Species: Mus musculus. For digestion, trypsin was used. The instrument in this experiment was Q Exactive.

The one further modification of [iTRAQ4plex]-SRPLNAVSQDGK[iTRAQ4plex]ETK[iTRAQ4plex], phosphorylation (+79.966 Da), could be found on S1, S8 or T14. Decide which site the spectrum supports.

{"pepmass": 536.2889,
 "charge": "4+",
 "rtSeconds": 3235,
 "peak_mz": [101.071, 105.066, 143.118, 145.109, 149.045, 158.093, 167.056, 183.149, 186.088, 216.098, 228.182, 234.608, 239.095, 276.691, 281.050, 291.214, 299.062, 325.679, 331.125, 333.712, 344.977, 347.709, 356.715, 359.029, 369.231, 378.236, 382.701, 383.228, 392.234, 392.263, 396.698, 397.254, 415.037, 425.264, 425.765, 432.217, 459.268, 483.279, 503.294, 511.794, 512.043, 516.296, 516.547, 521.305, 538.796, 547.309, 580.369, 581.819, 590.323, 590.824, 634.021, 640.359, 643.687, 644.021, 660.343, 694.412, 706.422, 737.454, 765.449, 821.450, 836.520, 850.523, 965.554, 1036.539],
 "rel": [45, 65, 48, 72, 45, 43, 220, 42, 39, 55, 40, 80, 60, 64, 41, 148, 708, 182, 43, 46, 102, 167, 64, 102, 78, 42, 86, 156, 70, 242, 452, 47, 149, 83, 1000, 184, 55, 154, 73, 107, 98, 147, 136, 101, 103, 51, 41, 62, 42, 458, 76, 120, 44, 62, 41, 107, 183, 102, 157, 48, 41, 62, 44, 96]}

The observation of b5^2+ at 396.698, b6^2+ at 432.217 and y8^2+ at 590.824 is consistent with S1 and inconsistent with S8. Fits S1, not T14: b5^2+ at 396.698, y5^2+ at 425.765 and y8^2+ at 590.824. S1 is the site: [iTRAQ4plex]-S[Phospho]RPLNAVSQDGK[iTRAQ4plex]ETK[iTRAQ4plex].

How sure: 0.99
Labelled peaks: 425.765: y5^2+ | 590.824: y8^2+ | 396.698: b5^2+ | 392.263: y2 | 432.217: b6^2+ | 347.709: b5-H3PO4^2+ | 765.449: b6-H3PO4 | 383.228: b6-H3PO4^2+ | 483.279: y6^2+ | 291.214: y1 | 640.359: y9^2+ | 511.794: prec-H3PO4^4+ | 694.412: b5-H3PO4 | 538.796: y7-NH3^2+ | 521.305: y3 | 512.043: prec-H3PO4^4+ isotope | 234.608: b2^2+ | 503.294: y3-H2O | 145.109: whole tag | 850.523: y5 | 581.819: y8-H2O^2+ | 459.268: internal GK[iTRAQ4plex]E | 216.098: internal SQ | 547.309: y7^2+ | 397.254: y4^2+ | 101.071: immonium Q | 965.554: y6 | 331.125: internal SQD | 158.093: internal NA-CO | 580.369: b4-H3PO4 | 186.088: internal NA